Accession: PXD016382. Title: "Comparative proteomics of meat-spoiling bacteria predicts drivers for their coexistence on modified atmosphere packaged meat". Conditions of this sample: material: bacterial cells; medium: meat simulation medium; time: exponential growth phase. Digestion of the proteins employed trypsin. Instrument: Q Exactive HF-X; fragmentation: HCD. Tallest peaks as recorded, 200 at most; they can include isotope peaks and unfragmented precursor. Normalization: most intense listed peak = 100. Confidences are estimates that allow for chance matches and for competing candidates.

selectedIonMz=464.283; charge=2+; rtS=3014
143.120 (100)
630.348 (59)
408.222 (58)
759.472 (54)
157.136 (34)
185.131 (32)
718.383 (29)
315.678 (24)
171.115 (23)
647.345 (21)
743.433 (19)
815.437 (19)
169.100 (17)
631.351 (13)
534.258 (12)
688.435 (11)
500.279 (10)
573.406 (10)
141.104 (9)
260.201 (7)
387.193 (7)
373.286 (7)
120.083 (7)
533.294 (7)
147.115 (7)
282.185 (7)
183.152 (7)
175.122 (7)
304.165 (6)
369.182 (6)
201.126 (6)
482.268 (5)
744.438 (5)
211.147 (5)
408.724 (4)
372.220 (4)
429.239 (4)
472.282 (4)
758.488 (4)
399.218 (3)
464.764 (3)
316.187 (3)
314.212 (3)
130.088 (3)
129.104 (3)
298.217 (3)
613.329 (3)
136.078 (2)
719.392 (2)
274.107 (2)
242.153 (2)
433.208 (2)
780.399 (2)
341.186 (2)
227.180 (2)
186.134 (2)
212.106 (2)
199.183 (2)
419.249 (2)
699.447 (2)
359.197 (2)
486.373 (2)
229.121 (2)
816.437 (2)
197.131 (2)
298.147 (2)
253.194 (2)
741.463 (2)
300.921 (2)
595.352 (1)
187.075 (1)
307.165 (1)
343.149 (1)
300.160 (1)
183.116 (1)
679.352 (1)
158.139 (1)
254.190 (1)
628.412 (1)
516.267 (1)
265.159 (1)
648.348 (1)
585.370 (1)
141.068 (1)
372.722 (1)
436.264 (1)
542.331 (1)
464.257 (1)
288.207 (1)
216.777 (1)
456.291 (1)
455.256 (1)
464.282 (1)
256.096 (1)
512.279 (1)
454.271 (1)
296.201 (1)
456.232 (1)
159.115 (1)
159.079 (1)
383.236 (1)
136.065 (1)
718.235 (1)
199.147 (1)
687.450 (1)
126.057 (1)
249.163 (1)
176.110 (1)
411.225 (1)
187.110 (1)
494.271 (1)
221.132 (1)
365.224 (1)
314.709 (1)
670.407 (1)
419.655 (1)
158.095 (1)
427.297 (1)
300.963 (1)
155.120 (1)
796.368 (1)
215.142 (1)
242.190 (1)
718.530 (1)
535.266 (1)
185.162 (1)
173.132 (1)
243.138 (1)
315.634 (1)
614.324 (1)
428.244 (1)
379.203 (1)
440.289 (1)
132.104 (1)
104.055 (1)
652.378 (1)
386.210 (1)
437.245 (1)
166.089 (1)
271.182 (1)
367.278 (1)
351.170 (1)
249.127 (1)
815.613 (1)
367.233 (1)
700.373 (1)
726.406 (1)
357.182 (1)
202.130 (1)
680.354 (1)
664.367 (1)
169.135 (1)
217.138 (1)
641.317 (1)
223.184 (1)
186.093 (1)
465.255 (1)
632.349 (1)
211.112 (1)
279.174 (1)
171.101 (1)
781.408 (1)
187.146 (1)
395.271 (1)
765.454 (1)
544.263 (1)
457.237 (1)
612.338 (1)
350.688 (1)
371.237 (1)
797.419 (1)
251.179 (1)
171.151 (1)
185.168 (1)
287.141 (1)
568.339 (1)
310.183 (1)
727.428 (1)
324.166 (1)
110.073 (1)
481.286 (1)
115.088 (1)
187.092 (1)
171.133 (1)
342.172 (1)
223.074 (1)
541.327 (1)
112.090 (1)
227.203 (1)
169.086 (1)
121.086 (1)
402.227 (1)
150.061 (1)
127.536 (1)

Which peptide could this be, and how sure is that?
AILPNMLR (prob. 0.99)

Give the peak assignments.
104.055 immonium M | 112.090 immonium R-17 | 157.136 a2 | 158.095 y1-17 | 158.139 a2 isotope | 175.122 y1 | 185.131 b2 | 271.182 y2-17 | 288.207 y2 | 298.217 b3 | 307.165 y5-17^2+ | 315.678 y5^2+ | 343.149 internal PNM | 367.278 a4 | 372.220 y6^2+ | 372.722 y6^2+ isotope | 395.271 b4 | 402.227 y3-17 | 419.249 y3 | 456.232 internal LPNM | 457.237 internal LPNM isotope | 464.282 parent^2+ | 516.267 y4-17 | 533.294 y4 | 630.348 y5 | 631.351 y5 isotope | 632.349 y5 2nd isotope | 726.406 y6-17 | 743.433 y6 | 744.438 y6 isotope

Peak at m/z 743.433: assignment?
For m/z 743.433, the assignment is y6: the last 6 residues (LPNMLR), charge 1+.